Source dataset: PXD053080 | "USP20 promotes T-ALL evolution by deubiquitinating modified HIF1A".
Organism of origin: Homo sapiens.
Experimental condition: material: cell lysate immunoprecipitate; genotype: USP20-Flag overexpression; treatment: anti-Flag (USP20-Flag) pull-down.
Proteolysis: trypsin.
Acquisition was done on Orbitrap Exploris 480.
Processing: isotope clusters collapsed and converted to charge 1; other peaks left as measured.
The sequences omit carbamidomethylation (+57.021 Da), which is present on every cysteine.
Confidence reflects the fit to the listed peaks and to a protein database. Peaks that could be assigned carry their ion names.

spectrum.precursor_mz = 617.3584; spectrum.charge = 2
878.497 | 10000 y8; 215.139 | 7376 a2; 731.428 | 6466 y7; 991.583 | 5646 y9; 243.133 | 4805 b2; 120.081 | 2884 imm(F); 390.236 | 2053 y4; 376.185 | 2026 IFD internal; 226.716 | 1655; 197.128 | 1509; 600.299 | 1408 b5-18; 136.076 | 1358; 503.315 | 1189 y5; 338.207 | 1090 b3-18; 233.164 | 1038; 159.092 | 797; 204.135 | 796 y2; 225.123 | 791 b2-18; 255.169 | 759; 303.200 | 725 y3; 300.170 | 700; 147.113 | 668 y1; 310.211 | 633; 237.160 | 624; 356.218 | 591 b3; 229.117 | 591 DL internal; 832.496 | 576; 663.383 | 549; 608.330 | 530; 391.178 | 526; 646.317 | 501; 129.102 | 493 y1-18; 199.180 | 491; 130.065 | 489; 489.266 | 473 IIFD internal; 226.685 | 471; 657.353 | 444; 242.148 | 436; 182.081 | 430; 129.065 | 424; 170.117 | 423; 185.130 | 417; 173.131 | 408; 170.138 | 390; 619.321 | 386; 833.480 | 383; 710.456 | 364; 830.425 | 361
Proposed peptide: EIIFDLLSVGK
Chance of being right: 99%
Close rivals: none
PTMs: none
Chemical formula: C58H96N12O17
Calculated monoisotopic mass: 1232.7016 Da
Bonds covered: 8 of 10
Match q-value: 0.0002
Source protein: Protein furry homolog-like (FRYL, O94915)
Order not fixed by the main ion series: E1-I2, D5-L6